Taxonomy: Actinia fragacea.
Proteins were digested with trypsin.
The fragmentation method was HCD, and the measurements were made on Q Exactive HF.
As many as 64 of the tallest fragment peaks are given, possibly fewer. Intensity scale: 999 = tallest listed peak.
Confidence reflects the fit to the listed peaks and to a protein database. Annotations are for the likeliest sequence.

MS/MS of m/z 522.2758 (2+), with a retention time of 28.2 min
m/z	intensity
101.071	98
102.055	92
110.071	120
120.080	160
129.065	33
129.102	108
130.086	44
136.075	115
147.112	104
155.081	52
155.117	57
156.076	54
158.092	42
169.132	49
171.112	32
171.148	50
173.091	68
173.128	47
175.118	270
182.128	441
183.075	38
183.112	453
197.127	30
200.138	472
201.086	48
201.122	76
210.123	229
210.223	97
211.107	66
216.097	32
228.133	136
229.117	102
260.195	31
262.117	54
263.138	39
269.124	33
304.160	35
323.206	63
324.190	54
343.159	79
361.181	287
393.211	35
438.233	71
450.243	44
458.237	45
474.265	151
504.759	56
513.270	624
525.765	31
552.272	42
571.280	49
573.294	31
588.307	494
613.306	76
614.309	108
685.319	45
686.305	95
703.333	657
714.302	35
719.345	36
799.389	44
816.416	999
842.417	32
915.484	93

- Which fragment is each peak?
  175.12 y1 +R
304.16 y2 +E
361.18 y3 +G
474.27 y4 +L
588.31 y5 +N
703.33 y6 +D
816.42 y7 +L
915.48 y8 +V
228.13 b2 +QV
158.09 y1-NH3
571.28 y5-NH3
685.32 y6-H2O
686.31 y6-NH3
799.39 y7-NH3
210.12 b2-H2O
211.11 b2-NH3
323.21 b3-H2O
324.19 b3-NH3
438.23 b4-H2O
552.27 b5-H2O
101.07 a1
200.14 a2
513.27 p-H2O^2+
171.11 LG internal
201.12 LD-CO internal
229.12 LD internal
343.16 LDN internal
102.06 imm. E

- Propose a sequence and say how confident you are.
  QVLDNLGER, very strong, 99%

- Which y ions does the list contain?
  y1, y2, y3, y4, y5, y6, y7 and y8.